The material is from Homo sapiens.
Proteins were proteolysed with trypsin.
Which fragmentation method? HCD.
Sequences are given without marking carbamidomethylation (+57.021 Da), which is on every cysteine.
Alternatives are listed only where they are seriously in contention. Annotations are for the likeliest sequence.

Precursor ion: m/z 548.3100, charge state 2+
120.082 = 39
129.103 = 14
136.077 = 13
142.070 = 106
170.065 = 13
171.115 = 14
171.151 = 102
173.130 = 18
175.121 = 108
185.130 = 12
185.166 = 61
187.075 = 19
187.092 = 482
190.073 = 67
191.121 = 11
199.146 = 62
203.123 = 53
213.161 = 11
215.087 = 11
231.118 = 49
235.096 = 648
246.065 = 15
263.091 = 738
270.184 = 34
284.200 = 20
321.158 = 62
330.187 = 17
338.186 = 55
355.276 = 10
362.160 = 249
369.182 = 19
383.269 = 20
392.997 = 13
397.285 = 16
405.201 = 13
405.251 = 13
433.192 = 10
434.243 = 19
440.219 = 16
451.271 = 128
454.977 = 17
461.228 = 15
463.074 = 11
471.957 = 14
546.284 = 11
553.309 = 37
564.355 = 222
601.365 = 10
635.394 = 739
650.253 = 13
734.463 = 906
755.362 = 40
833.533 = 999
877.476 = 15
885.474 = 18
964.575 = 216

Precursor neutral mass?
Evaluating 2 × (m/z − 1.00728) gives 1094.605 Da.

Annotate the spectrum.
175.121 → y1+
338.186 → y2+
451.271 → y3+
564.355 → y4+
635.394 → y5+
734.463 → y6+
833.533 → y7+
964.575 → y8+
263.091 → b2+
362.160 → b3+
461.228 → b4+
321.158 → y2-NH3+
434.243 → y3-NH3+
235.096 → a2+
171.115 → int VA
171.151 → int VV-CO
185.130 → int AL
199.146 → int VV
203.123 → int MV-CO
231.118 → int MV
270.184 → int VVA
284.200 → int VAL
330.187 → int MVV
383.269 → int VVAL
397.285 → int VALI
136.077 → immonium Y

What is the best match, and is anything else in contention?
MMVVALIYR, almost certain

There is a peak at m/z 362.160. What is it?
The ion b3+ gives the peak at m/z 362.160; it corresponds to the first 3 residues (MMV), charge 1+.